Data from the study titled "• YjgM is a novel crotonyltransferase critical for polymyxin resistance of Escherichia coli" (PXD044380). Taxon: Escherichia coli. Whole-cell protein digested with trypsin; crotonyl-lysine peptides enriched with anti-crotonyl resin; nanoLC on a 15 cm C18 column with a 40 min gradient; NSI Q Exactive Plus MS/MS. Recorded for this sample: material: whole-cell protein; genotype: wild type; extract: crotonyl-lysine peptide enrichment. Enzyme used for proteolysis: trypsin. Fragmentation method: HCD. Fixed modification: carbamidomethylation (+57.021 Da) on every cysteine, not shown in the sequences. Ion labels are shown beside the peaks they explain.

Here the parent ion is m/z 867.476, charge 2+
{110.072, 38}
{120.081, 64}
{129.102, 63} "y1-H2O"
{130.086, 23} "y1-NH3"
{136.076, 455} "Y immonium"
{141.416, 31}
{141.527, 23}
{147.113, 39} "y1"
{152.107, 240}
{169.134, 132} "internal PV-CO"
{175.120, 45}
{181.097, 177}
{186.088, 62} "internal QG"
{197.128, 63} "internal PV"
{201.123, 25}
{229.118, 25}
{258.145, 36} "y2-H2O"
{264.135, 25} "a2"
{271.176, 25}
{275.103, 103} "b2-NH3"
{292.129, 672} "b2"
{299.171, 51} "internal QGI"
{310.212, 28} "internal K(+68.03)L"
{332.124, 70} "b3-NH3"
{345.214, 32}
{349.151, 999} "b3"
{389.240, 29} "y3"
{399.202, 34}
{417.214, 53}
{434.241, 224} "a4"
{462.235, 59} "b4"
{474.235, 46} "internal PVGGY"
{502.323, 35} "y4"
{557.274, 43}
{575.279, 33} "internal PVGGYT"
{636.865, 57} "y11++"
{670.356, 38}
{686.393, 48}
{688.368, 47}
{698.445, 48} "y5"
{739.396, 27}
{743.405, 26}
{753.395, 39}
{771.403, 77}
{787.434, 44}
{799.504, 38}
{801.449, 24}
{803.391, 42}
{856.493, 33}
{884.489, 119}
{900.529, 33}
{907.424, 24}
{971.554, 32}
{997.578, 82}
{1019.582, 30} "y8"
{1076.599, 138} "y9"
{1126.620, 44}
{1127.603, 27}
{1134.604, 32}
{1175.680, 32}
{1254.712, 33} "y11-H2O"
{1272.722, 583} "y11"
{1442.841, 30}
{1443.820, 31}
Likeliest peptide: YQGIPVGGYTK(+68.03)LIEK (prob. 0.99)
Modifications: crotonylation on K11
Formula: C82H128N18O23
Theoretical neutral mass: 1732.9400 Da
Explained intensity: 69%
Cleavages seen: 9 of 14
Organism: Escherichia coli
Observed mass: 1732.937 Da
Stretches of unproven order: Y1-Q2, P5-V6, G8-T10, I13-E14